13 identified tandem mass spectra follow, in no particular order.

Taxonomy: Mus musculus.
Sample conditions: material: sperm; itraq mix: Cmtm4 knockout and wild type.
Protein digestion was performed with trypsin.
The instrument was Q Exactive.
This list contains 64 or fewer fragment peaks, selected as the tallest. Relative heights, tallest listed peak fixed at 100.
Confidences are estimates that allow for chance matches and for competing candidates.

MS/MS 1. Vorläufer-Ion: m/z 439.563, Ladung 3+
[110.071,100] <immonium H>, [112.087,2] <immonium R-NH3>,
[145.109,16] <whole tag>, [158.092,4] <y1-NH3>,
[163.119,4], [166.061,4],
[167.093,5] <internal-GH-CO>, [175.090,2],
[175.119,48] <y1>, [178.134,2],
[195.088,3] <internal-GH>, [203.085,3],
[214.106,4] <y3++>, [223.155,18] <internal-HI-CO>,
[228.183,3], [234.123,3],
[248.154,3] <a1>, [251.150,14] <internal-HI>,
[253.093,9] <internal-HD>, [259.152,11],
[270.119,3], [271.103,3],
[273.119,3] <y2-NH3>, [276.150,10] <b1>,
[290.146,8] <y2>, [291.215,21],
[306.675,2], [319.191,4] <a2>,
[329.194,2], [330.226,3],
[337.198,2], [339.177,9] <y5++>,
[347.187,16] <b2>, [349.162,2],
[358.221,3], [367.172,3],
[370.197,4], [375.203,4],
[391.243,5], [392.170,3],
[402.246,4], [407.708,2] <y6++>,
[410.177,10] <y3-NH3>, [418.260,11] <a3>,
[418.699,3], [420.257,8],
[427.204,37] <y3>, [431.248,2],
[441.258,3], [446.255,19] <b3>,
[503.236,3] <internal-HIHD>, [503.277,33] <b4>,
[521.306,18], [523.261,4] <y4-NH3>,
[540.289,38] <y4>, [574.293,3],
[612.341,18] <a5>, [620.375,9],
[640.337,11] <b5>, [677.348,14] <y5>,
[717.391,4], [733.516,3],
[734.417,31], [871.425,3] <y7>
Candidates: {"(+144.10)-MAVGHHIHDR": "99%"}

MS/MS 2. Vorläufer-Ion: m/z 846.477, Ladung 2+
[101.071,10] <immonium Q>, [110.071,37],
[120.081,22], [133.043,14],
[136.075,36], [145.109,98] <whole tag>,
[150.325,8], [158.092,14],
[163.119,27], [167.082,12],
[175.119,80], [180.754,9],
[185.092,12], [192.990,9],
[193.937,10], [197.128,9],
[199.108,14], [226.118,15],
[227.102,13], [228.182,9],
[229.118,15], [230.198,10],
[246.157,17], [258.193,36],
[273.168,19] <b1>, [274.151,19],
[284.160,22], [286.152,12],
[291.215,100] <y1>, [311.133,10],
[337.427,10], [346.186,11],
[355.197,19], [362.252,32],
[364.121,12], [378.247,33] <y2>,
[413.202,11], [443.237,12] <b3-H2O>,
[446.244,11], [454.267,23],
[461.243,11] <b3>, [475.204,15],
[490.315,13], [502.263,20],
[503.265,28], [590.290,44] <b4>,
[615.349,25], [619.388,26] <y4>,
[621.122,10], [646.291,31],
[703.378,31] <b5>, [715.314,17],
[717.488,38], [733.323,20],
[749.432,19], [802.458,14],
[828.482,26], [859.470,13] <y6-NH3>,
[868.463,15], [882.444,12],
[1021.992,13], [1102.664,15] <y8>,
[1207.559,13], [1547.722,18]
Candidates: {"(+144.10)-QSTEILQELQSK(+144.10)": "99%"}

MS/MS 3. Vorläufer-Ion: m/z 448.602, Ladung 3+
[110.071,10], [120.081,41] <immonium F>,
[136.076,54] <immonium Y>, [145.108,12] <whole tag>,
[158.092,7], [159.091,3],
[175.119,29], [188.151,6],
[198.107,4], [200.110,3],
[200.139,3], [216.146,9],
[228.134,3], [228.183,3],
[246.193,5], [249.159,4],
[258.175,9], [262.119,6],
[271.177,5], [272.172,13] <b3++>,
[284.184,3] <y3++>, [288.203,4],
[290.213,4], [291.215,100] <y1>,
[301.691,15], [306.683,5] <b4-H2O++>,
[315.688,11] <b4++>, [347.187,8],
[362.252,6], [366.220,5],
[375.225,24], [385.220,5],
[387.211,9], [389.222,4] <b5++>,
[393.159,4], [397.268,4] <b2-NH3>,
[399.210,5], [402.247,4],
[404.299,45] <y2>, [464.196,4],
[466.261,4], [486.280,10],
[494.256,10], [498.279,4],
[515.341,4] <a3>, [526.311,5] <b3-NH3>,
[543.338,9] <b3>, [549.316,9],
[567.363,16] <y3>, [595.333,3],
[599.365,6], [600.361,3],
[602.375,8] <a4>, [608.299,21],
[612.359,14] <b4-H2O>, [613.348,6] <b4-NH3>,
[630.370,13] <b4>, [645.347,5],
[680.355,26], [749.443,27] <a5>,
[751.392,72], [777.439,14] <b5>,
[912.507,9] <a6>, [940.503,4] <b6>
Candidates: {"(+144.10)-RLESFYIK(+144.10)": "99%"}

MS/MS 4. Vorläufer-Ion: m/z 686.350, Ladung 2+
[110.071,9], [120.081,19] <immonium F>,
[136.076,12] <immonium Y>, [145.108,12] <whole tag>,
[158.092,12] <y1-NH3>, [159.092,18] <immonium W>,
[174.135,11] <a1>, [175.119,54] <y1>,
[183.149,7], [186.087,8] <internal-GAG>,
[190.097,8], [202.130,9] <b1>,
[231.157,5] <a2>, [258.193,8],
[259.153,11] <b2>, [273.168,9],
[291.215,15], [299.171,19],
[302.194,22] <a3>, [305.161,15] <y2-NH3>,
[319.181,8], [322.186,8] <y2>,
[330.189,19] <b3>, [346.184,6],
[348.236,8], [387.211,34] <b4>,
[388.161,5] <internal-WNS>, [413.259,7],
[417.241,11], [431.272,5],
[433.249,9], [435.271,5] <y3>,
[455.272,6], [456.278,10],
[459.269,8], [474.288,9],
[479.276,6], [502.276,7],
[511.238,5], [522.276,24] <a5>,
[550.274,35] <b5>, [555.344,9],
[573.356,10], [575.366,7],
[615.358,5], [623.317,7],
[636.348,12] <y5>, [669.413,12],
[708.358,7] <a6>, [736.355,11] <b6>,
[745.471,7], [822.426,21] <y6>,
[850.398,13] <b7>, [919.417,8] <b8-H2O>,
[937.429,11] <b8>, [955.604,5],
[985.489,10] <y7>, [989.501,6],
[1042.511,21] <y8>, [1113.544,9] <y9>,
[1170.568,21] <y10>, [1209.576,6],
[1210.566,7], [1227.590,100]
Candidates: {"(+144.10)-GGAGYWNSLFR": "99%"}

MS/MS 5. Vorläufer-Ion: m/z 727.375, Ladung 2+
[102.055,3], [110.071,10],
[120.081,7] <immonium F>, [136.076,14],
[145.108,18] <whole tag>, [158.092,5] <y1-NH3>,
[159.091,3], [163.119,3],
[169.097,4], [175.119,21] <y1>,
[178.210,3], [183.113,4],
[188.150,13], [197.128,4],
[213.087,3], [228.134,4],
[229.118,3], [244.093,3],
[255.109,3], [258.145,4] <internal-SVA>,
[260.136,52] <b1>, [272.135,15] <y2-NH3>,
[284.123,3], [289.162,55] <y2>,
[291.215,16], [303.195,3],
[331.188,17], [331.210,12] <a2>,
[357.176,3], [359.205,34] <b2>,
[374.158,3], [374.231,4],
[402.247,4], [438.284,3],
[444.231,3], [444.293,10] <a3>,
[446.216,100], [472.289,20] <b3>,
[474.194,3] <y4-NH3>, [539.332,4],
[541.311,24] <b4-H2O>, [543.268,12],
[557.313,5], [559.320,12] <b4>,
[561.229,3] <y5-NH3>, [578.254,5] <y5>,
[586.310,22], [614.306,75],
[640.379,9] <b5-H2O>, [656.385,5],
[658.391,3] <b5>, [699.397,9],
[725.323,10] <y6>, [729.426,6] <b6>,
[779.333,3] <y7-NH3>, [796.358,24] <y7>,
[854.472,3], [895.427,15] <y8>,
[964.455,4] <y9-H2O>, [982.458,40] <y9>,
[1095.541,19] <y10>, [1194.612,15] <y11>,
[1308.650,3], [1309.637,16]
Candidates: {"(+144.10)-DVLSVAFSSDNR": "99%"}

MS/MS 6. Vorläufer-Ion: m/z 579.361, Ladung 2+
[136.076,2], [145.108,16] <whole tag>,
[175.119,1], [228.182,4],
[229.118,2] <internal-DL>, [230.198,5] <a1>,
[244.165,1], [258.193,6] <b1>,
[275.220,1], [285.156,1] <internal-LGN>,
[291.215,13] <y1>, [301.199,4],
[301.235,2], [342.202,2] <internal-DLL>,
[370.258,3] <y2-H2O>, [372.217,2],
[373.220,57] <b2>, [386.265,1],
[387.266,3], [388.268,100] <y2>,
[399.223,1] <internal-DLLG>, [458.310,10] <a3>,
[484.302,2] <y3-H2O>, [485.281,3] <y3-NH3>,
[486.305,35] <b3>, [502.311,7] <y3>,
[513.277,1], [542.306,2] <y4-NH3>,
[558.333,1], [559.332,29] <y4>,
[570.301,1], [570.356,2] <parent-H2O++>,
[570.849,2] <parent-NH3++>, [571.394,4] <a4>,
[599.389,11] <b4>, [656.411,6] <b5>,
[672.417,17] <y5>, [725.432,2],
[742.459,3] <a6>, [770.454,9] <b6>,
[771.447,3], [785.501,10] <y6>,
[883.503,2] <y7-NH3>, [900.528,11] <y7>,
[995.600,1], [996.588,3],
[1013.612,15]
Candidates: {"(+144.10)-LDLLGNPK(+144.10)": "99%"}

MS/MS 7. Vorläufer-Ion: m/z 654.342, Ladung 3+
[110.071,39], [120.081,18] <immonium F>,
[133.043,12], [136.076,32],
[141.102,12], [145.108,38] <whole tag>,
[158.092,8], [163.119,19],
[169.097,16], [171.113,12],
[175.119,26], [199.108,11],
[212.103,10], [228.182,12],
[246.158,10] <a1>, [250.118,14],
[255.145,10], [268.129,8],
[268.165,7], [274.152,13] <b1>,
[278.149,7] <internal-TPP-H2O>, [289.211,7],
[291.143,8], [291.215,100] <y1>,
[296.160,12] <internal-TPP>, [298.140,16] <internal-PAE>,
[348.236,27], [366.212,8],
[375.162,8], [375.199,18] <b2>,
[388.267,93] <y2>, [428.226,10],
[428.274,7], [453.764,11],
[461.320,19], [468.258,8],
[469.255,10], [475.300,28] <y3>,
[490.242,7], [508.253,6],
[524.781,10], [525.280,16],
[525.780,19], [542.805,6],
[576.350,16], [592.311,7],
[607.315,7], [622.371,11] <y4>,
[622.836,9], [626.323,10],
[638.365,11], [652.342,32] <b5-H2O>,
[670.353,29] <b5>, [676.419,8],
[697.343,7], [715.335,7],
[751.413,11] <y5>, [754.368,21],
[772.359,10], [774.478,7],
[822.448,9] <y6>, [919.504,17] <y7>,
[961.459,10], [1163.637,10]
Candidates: {"(+144.10)-ETPPTPTSSPAEFSPK(+144.10)": "99%"}

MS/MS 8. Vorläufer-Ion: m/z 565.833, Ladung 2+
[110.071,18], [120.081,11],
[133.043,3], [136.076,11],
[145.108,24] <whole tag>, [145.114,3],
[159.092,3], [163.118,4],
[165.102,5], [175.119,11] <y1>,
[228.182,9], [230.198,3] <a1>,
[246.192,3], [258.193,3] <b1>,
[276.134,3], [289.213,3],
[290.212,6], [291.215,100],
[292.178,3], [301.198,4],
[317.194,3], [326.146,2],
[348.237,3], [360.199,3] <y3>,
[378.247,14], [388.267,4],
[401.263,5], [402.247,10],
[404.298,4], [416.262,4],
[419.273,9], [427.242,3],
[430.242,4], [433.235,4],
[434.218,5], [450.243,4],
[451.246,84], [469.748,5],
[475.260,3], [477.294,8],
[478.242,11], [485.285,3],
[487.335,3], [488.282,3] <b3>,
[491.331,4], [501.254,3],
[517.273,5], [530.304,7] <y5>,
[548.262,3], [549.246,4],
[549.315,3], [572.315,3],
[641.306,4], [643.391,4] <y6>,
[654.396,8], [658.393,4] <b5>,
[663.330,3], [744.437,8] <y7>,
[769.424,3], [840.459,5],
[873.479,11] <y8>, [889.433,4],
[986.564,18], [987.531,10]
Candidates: {"(+144.10)-LETLGIGQR": "90%"}

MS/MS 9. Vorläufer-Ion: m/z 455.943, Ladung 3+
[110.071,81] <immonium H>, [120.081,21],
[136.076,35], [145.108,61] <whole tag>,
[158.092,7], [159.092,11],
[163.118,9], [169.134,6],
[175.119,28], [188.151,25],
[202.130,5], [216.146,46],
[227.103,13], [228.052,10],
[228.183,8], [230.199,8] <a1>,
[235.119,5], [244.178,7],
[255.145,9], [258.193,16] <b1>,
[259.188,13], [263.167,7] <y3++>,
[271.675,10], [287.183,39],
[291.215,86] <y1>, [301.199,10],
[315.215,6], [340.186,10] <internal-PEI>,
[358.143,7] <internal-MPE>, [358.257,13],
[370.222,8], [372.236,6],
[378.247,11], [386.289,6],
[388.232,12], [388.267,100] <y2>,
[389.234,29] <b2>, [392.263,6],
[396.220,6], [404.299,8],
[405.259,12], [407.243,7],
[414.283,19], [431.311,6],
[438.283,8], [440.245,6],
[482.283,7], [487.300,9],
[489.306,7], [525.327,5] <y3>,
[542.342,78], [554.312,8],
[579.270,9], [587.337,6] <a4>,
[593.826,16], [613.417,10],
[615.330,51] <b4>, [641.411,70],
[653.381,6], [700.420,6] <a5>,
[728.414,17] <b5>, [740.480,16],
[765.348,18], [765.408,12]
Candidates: {"(+144.10)-IMPEIIHPK(+144.10)": "99%"}

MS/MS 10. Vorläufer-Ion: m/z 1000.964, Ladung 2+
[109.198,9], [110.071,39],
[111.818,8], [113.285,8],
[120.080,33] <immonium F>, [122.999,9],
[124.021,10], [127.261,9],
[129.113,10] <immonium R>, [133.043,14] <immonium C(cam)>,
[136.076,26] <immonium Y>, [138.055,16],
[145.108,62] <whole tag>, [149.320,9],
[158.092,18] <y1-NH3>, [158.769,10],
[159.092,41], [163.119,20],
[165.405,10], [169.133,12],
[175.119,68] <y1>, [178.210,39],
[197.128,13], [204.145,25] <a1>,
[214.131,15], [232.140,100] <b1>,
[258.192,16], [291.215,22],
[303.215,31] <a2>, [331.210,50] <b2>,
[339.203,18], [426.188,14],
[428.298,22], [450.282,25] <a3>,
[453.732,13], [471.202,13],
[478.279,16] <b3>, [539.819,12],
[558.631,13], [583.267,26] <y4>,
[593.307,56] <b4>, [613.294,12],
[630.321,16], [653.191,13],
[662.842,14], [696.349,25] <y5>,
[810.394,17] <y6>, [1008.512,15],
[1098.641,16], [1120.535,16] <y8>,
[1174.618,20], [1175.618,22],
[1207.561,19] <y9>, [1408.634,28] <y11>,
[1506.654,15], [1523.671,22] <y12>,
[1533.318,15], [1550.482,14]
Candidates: {"(+144.10)-SVFDSNSFYNLC(+57.02)FTR": "99%"}

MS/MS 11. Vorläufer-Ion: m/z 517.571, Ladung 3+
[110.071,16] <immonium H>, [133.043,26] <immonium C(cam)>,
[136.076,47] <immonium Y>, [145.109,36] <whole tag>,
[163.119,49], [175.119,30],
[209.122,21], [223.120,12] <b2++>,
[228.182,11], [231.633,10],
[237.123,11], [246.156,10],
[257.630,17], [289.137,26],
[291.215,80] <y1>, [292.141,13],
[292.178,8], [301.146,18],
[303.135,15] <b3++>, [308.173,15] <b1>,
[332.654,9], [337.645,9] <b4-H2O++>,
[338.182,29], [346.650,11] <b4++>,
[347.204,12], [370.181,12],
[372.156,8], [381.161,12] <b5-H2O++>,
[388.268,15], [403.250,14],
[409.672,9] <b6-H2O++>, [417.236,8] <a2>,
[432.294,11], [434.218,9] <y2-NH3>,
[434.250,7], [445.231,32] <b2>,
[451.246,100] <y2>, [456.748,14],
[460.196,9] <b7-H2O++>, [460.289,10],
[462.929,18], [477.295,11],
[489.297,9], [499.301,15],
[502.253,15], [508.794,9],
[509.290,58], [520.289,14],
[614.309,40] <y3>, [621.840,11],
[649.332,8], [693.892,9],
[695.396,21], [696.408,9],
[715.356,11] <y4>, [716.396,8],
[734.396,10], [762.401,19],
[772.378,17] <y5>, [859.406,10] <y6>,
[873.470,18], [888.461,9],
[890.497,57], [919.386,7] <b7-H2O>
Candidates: {"(+144.10)-YHC(+57.02)SSGTYC(+57.02)K(+144.10)": "99%"}

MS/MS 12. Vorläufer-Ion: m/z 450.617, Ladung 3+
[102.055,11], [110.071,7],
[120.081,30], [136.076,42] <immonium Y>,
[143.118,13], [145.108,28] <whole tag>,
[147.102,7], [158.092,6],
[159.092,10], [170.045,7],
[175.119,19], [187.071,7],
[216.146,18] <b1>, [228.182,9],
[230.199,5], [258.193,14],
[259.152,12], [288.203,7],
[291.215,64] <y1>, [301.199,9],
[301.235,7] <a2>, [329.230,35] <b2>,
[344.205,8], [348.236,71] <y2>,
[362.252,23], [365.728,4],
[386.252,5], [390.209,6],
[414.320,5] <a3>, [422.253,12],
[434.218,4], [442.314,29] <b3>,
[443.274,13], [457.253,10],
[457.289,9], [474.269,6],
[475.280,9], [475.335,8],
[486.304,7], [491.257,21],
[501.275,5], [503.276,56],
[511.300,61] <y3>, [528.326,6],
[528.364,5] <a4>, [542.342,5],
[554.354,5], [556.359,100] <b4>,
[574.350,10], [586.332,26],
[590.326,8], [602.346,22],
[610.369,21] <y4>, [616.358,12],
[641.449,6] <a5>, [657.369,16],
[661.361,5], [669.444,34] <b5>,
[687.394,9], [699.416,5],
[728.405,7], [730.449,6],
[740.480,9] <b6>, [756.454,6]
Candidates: {"(+144.10)-AIINLAVYGK(+144.10)": "99%"}

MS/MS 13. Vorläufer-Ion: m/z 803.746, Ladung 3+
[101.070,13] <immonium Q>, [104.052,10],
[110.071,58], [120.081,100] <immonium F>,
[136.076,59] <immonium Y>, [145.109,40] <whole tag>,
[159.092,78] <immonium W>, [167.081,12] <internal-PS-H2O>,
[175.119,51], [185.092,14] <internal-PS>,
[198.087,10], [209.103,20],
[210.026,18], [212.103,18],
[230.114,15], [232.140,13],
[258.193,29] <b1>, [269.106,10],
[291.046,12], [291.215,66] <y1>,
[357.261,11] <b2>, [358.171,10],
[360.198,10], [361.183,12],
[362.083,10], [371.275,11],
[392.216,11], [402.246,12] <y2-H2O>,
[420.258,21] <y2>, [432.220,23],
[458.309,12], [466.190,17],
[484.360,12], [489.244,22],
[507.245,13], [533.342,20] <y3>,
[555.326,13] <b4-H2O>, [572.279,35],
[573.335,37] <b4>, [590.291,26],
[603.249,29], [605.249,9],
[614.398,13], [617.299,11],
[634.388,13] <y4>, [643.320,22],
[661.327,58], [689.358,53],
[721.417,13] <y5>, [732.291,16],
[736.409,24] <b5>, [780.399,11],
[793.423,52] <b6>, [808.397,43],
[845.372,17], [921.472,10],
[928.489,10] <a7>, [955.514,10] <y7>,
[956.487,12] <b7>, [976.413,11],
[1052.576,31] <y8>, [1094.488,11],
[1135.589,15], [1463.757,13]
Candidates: {"(+144.10)-LVSEYGYQSWPSFSTLEK(+144.10)": "99%"}